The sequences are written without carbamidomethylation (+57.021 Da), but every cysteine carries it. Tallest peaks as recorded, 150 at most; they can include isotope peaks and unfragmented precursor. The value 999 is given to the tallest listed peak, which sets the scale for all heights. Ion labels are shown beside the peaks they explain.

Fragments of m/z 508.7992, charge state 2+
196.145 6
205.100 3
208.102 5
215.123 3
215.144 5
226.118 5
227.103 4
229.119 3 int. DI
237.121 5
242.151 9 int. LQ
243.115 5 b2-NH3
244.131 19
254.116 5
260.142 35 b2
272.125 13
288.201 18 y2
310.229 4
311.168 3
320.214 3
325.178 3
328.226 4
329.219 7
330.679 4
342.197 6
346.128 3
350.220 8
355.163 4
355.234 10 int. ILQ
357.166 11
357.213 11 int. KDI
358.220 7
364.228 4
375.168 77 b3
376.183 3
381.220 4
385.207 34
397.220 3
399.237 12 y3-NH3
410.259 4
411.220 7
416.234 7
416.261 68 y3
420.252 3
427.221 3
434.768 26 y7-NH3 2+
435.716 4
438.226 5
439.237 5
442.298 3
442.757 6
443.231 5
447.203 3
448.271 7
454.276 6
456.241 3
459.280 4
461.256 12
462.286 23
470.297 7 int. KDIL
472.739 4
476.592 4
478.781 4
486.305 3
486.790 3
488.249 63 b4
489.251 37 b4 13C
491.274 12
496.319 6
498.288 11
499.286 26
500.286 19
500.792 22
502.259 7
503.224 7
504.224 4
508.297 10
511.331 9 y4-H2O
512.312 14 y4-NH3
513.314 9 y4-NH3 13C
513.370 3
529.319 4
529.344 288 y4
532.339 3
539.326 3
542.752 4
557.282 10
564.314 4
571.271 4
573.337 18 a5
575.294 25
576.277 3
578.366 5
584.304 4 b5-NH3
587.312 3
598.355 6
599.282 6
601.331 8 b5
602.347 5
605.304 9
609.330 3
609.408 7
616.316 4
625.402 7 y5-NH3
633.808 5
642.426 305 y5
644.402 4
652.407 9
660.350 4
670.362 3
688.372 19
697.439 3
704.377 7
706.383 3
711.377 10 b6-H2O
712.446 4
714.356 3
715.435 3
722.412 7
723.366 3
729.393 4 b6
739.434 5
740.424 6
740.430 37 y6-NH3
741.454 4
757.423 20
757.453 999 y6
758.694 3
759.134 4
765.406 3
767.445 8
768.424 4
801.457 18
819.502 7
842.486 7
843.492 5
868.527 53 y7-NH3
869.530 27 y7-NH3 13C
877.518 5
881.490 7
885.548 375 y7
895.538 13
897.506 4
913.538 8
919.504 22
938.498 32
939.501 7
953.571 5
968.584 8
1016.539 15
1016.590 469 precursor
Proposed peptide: MKDILQLR (0.99)
Modifications: none; Formula: C44H81N13O12S; Calculated monoisotopic mass: 1015.5848 Da; Explained intensity: 78%; Source protein: TPR repeat-containing protein (Amuc_1776, B2UMN8); Protein positions: 517-524; Taxon: Akkermansia muciniphila; Observed mass: 1015.584 Da; Order not shown by the fragments: L7-R8
Further peaks fit a co-eluting peptide: TLLLHGFSK, 2+, precursor 508.30. Ions: y5 575.294, b5 578.366, y6 688.372, y7 801.457

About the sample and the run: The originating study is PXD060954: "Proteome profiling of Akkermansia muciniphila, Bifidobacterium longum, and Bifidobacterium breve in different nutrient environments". The sample under study is from Akkermansia muciniphila ATCC BAA-835. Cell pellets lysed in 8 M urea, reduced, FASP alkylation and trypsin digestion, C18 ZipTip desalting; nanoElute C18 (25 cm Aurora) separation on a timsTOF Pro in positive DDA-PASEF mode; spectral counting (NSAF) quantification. Sample conditions: strain: ATCC BAA-835; treatment: monoculture; medium: BHI base medium; material: cell pellet; time: 24 h. Protein cleavage by trypsin. Data were collected on timsTOF Pro.